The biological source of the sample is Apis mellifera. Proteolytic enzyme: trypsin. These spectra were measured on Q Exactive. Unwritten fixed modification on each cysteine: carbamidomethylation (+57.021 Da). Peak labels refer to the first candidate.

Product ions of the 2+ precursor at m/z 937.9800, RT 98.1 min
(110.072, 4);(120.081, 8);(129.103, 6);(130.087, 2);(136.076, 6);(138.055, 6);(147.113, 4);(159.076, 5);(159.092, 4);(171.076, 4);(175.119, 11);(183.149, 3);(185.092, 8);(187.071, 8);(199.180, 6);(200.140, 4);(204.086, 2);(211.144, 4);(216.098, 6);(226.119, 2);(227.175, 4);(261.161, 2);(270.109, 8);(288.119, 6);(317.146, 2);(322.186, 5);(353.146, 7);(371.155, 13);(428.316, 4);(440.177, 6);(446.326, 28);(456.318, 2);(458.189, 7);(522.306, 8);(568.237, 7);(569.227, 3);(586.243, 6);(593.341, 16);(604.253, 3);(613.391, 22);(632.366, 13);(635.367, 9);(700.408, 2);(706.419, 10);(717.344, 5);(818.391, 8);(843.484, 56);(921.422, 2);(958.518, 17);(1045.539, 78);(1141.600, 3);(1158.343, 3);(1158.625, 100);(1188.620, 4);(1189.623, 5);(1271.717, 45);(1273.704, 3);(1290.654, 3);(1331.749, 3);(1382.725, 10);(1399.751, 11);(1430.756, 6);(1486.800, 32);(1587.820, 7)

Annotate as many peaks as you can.
1158.625 [y10], 1045.539 [y9], 843.484 [y7], 1271.717 [y11], 1486.800 [y13], 958.518 [y8], 593.341 [y5], 371.155 [b4-H2O], 1399.751 [y12], 175.119 [y1], 706.419 [y6], 1382.725 [y12-NH3], 120.081 [imm(F)], 522.306 [y4], 270.109 [b3-H2O], 187.071 [b2], 458.189 [b5-H2O], 1587.820 [y14], 288.119 [b3], 586.243 [b6-H2O], 216.098 [SQ internal], 199.180 [IL-CO internal], 717.344 [b7], 322.186 [y2], 159.076 [a2], 110.072 [imm(H)], 227.175 [IL internal], 604.253 [b6], 1141.600 [y10-NH3], 317.146 [TSQ internal], 261.161 [LF internal]

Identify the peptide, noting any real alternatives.
DATTSQILSDHLASLFR
Reliability: 99%

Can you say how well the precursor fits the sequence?
Since the calculated m/z is 937.9840, the error works out to -4.2 ppm.

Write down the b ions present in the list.
b2, b3, b6 and b7.

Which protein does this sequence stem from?
Glucose-6-phosphate 1-dehydrogenase (725325, A0A7M7GSI4), residues 184 to 200 (not unique: other genes encoding it, 1).